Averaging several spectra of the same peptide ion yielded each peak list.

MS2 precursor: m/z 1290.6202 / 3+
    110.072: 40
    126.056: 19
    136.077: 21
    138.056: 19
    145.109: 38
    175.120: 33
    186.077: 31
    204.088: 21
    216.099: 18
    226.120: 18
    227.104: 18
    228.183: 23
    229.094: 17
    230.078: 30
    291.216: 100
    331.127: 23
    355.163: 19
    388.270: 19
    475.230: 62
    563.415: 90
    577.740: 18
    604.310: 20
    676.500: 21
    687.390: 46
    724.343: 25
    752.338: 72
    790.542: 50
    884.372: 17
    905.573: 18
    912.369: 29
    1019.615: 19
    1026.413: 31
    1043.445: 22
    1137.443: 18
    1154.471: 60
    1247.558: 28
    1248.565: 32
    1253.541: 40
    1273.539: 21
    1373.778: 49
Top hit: (itraq4)-TNDNYC(cam)NQVIDNTNDEVIETPEQNDNIK(itraq4)K(itraq4)
Probability: 0.90
Modified residues: an iTRAQ 4-plex tag on the N-terminus, carbamidomethylation on C6, an iTRAQ 4-plex tag on K28 and an iTRAQ 4-plex tag on K29 | Matched intensity: 71%
Annotation:
ion	m/z
immonium Y	136.077
tag ion	145.109
NT internal	216.099
PE internal	227.104
ND internal	230.078
y1	291.216
DNT internal	331.127
PEQ internal	355.163
b3	475.230
y2	563.415
y3	676.500
y9++	687.390
a5	724.343
b5	752.338
y4	790.542
a6	884.372
y5	905.573
b6	912.369
y6	1019.615
b7	1026.413
b8-NH3	1137.443
b8	1154.471
b9	1253.541
y9	1373.778

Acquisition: Sample source (organism): Plasmodium falciparum. Fragmentation method: HCD.